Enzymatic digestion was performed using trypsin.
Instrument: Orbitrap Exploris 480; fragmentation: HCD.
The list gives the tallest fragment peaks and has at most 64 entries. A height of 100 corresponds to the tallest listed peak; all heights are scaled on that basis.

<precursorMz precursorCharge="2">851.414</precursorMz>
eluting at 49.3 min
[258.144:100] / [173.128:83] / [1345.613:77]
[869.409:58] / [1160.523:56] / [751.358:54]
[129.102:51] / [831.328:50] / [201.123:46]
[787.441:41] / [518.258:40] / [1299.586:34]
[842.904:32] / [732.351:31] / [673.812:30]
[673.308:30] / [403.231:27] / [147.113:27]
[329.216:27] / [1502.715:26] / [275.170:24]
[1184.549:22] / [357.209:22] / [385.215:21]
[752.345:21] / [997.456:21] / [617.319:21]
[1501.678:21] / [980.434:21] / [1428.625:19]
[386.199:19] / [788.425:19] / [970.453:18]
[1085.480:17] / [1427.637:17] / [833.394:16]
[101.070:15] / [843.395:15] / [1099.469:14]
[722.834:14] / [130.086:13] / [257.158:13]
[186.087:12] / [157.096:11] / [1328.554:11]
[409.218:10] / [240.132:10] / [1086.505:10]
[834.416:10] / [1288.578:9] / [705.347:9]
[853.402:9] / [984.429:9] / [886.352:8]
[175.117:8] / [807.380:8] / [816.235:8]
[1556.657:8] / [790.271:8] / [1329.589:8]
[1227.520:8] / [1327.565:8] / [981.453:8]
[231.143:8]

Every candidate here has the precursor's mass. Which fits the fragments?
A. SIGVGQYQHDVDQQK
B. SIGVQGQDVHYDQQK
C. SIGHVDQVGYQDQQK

Select A (SIGVGQYQHDVDQQK). The counts of b and y ions that match are 23 for A, 16 for B and 12 for C.

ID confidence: 99%
Fragment assignments:
m/z 101.070: immonium Q
m/z 129.102: y1-H2O
m/z 130.086: y1-NH3
m/z 147.113: y1
m/z 157.096: internal GV
m/z 173.128: a2
m/z 186.087: internal GQ
m/z 201.123: b2
m/z 240.132: b3-H2O
m/z 257.158: y2-H2O
m/z 258.144: b3
m/z 275.170: y2
m/z 329.216: a4
m/z 357.209: b4
m/z 385.215: y3-H2O
m/z 386.199: y3-NH3
m/z 403.231: y3
m/z 518.258: y4
m/z 617.319: y5
m/z 673.308: y11^2+
m/z 673.812: y11^2+ isotope
m/z 705.347: b7
m/z 722.834: y12^2+
m/z 732.351: y6
m/z 751.358: y13^2+
m/z 833.394: b8
m/z 842.904: precursor-NH3^2+
m/z 869.409: y7
m/z 970.453: b9
m/z 980.434: y8-NH3
m/z 997.456: y8
m/z 1085.480: b10
m/z 1160.523: y9
m/z 1184.549: b11
m/z 1288.578: y10
m/z 1299.586: b12
m/z 1327.565: y11-H2O
m/z 1328.554: y11-NH3
m/z 1345.613: y11
m/z 1427.637: b13
m/z 1501.678: y13